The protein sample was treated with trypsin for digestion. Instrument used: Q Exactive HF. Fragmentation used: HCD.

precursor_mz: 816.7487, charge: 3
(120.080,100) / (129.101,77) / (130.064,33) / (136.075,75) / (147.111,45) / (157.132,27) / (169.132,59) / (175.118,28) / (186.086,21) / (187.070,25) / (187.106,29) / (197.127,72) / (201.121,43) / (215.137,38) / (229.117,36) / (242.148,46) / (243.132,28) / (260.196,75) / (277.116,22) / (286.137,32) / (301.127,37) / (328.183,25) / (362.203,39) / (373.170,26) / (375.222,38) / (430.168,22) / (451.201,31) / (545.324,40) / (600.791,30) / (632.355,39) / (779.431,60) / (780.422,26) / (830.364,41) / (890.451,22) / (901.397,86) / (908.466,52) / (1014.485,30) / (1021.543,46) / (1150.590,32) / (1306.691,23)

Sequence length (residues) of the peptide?
22 residues long.

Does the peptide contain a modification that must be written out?
No, nothing to report.

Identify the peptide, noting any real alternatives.
YHETLGEALQGVELEFSGLDIK (secure)

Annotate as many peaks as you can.
120.080 immonium F, 901.397 b8, 129.101 y1-H2O, 260.196 y2, 136.075 immonium Y, 197.127 int(TL-H2O), 779.431 y7, 908.466 y8, 1021.543 y9, 242.148 int(LQ), 147.111 y1, 201.121 int(VE-CO), 830.364 b7, 545.324 y5, 632.355 y6, 375.222 y3, 215.137 int(TL), 301.127 b2, 229.117 int(VE), 286.137 int(GVE), 1150.590 y10, 451.201 b8^2+, 1014.485 b9, 243.132 int(EL), 373.170 int(SGLD), 187.070 int(GE), 1306.691 y12, 430.168 b3, 890.451 y8-H2O, 277.116 int(EF), 186.086 int(QG)

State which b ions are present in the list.
b2, b3, b7, b8 and b9.